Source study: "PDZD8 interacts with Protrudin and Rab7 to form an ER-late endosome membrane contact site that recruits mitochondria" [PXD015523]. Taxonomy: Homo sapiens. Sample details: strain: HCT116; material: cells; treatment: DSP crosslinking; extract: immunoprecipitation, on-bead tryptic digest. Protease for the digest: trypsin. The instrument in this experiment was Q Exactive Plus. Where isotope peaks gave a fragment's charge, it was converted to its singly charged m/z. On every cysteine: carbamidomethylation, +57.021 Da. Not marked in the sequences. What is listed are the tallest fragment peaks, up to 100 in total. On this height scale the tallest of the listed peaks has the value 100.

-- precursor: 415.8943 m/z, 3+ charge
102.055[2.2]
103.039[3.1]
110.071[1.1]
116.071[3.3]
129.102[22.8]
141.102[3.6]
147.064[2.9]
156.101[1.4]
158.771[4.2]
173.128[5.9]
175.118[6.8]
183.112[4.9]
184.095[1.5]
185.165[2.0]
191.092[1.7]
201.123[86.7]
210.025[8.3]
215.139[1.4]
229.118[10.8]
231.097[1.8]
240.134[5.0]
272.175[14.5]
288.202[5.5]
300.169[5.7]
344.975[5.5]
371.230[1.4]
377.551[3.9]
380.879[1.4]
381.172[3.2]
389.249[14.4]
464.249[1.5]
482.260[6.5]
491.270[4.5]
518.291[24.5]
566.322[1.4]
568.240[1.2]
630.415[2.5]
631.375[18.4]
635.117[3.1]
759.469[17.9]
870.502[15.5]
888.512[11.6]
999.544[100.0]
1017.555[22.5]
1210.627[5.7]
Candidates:
1. DLEEKLETLR | near certain, 99%
Molecular formula: C53H92N14O20
Theoretical neutral mass: 1244.6612 Da
Precursor error: -0.1 ppm
Matched intensity: 73%
Bond coverage: 9 of 9
Source protein: Dynactin subunit 1 (DCTN1, Q14203)
Position in protein: 226-235
Species: Homo sapiens
Measured neutral mass: 1244.661 Da
Residues whose order the peaks leave open: none
What each peak is: Imm-E = 102.055, y1 = 175.118, a2 = 201.123, int TL = 215.139, b2 = 229.118, int ET = 231.097, y2 = 288.202, y6-H2O(2+) = 371.230, y9(3+) = 377.551, y3 = 389.249, y4 = 518.291, y5 = 631.375, y6 = 759.469, y7-H2O = 870.502, y7 = 888.512, y8-H2O = 999.544, y8 = 1017.555